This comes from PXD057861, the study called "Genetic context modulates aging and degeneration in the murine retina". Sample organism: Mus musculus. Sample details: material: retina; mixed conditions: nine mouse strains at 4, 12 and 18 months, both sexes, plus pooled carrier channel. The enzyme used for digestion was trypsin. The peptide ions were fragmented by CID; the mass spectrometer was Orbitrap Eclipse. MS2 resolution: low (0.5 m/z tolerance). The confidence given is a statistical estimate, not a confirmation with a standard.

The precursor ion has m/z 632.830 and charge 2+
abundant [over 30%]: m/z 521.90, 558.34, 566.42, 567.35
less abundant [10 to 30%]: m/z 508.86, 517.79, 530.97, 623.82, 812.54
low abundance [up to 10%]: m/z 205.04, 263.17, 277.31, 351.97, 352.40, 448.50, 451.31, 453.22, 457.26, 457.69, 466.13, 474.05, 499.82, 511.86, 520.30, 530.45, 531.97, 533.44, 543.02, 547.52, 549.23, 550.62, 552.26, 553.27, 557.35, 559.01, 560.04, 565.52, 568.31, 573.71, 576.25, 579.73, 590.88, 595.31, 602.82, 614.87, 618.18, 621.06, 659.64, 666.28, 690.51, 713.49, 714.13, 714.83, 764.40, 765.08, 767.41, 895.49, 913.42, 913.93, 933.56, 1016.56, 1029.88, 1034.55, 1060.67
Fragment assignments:
mz,ion
205.04,y2 +AD
453.22,y4 +TF
566.42,b3 +[TMTpro]-GFG
812.54,b5 +FV
913.42,b6 +T
1060.67,b7 +F
895.49,b6-H2O
623.82,p-H2O++
Peptide call: [TMTpro]-GFGFVTFAD
Confidence: confident, 99%
Modifications: a TMTpro tag on the N-terminus; Molecular formula: C55[13C]7H86N10[15N]2O16; Share of listed intensity explained: 29%; Bonds covered: 4 of 8; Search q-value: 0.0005; Protein match: RNA-binding protein Musashi homolog 2 (Msi2, Q920Q6); Residues whose order the peaks leave open: G1-G3, F4-V5, A8-D9